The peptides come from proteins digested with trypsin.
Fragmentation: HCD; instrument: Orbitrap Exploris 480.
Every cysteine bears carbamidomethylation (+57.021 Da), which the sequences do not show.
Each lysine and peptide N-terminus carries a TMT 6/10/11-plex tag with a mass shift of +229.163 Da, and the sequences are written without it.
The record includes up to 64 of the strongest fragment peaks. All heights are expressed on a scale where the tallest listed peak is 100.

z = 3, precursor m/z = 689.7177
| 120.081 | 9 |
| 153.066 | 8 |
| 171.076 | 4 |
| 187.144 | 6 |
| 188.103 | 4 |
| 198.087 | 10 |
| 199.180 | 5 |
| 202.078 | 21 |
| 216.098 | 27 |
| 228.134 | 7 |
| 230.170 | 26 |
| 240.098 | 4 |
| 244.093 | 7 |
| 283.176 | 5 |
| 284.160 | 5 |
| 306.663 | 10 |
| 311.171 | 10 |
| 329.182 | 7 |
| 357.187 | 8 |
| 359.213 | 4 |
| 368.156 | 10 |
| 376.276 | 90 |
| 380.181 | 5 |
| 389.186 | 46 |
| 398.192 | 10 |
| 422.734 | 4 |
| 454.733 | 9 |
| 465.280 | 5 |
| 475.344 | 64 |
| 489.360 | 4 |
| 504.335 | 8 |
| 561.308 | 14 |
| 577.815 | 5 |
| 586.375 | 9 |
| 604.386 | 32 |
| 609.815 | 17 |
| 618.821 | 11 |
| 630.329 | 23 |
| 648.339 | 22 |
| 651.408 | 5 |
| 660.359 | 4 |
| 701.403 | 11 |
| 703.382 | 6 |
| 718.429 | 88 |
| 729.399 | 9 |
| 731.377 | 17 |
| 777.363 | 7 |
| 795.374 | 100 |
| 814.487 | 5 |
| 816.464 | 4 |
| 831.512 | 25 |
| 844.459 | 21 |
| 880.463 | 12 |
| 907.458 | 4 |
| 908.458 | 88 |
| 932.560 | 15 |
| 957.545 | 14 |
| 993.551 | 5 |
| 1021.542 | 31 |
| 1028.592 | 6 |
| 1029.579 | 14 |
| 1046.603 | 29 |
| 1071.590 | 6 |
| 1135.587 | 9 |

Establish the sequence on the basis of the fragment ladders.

For the precursor at m/z 689.7177 in charge state 3+, the neutral mass is 2066.131 Da.

y-ion series, C-terminus onward, starting at 19.018 (water plus a proton):
y1 376.276: +357.258 = K(+229.16)
y2 475.344: +99.068 = V
y3 604.386: +129.042 = E
y4 718.429: +114.043 = N
y5 831.512: +113.083 = L/I
y6 932.560: +101.048 = T
y7 1046.603: +114.043 = N
MH+ exceeds the last y ion by 1020.54, corresponding to a gap (residues unknown)

b series, read from the N-terminus, beginning at a proton (1.007):
b1 359.213: +358.206 = E with the terminal +229.16
b3 561.308: +202.095 = a gap that fits A + M, or T + T (order open)
b4 648.339: +87.031 = S
b5 795.374: +147.035 = M(+15.99)
b6 908.458: +113.084 = L/I
b7 1021.542: +113.084 = L/I
b8 1135.587: +114.045 = N

Result: E[gap 202.095]SM(+15.99)LLNTLNEVK, incomplete where a mass is shown. Any L could be I.

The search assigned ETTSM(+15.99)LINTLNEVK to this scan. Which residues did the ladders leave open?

TT accounts for the 202.095 gap (calc. 202.095).
Total: 2066.134 Da calculated, 2066.131 Da from the precursor.

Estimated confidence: firm, 99%
Annotation:
  376.276 y1
  475.344 y2
  604.386 y3
  718.429 y4
  831.512 y5
  932.560 y6
  1046.603 y7
  359.213 b1
  561.308 b3
  648.339 b4
  795.374 b5
  908.458 b6
  1021.542 b7
  1135.587 b8
  586.375 y3-H2O
  701.403 y4-NH3
  814.487 y5-NH3
  1028.592 y7-H2O
  1029.579 y7-NH3
  630.329 b4-H2O
  731.377 b5-CH4SO
  777.363 b5-H2O
  844.459 b6-CH4SO
  957.545 b7-CH4SO
  1071.590 b8-CH4SO
  880.463 a6
  993.551 a7
  188.103 internal NT-CO
  198.087 internal NT-H2O
  216.098 internal NT
  228.134 internal IN
  244.093 internal NE
  311.171 internal INT-H2O
  329.182 internal INT
  230.170 tag ion